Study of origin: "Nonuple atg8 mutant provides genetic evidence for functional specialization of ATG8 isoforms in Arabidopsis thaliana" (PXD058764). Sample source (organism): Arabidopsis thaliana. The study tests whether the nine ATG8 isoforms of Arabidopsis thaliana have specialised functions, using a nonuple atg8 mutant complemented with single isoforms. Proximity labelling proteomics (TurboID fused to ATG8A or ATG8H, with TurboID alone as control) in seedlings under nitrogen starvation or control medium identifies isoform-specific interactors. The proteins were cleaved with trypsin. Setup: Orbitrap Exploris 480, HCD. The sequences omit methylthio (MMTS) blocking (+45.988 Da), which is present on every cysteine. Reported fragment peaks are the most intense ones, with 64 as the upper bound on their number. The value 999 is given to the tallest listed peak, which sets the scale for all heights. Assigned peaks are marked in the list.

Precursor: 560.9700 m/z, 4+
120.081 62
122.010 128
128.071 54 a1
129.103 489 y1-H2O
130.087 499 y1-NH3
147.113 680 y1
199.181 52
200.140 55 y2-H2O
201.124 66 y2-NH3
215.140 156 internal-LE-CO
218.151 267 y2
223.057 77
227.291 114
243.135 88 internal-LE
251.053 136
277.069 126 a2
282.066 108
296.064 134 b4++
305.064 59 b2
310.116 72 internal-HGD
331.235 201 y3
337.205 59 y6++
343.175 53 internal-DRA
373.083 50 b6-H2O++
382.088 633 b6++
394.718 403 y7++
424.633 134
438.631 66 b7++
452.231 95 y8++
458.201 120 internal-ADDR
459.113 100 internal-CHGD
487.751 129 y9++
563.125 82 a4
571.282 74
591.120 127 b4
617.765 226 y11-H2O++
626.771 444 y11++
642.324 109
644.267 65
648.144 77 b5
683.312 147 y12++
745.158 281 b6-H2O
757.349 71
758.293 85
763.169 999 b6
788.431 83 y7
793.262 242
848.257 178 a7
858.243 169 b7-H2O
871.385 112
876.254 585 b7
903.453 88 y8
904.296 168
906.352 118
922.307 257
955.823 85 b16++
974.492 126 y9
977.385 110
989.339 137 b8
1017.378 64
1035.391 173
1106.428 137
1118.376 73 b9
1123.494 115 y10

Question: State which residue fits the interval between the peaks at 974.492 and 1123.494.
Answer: Observed 149.002, residue mass 148.997, matched to cysteine (C) with methylthio (MMTS) blocking.

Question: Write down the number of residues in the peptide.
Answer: Peptide length = 19 residues.

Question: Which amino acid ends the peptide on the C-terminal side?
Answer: Lysine (K).

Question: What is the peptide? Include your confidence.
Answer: [+26.0157]-ECCHGDLLECADDRADLAK [probable, 90%]